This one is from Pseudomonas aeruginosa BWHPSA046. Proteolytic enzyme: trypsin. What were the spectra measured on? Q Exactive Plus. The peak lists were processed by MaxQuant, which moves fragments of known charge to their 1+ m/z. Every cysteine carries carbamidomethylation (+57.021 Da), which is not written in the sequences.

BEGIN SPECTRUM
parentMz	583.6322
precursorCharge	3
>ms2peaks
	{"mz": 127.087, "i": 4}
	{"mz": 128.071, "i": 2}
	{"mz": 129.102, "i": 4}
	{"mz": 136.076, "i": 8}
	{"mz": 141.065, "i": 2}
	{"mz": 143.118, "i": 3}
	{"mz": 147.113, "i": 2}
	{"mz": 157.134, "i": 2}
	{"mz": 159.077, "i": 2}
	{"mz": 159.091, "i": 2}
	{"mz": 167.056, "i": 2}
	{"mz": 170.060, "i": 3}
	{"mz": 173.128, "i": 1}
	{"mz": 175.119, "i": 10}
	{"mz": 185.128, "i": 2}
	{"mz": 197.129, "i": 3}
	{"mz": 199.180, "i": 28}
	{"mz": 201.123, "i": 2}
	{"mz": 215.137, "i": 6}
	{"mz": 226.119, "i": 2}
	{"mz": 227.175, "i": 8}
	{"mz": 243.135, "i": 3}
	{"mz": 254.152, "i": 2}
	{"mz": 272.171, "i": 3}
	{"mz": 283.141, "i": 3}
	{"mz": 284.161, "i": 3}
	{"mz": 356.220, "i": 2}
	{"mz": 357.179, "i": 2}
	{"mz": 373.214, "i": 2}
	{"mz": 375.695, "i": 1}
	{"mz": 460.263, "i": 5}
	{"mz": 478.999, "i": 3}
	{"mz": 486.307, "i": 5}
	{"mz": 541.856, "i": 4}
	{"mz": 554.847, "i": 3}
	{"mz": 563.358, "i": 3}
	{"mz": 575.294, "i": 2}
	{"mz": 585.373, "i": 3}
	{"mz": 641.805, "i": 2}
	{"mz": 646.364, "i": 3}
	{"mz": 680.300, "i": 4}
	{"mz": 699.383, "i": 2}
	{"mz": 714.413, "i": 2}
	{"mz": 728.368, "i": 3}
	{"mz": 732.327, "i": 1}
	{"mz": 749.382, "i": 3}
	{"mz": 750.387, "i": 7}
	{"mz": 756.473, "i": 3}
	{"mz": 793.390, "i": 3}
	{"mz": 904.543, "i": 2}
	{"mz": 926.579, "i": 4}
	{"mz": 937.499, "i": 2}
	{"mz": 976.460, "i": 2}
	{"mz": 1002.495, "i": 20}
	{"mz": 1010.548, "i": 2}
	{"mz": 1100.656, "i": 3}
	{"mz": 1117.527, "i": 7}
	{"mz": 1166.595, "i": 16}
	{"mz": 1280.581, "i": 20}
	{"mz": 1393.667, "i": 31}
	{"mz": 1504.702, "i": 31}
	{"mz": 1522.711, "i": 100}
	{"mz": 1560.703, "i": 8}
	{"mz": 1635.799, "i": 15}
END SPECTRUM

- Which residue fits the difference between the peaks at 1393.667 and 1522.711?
  Gap of 129.044 observed, consistent with residue mass 129.043 for glutamate (E).

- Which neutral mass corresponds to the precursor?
  First m/z − 1.00728, then × 3: 1747.875 Da.

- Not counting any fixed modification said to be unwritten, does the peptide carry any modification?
  No, nothing to report.

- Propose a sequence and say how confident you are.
  1. LIELYDEQGIDRER | 0.99

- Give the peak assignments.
  Y immonium (136.08), y1 (175.12), a2 (199.18), int. IE-CO (215.14), b2 (227.18), int. IE (243.14), b3 (356.22), y3 (460.26), y4 (575.29), y6-NH3 (728.37), y8 (1002.50), y9 (1117.53), y10 (1280.58), y11 (1393.67), y12-H2O (1504.70), y12 (1522.71), y13 (1635.80)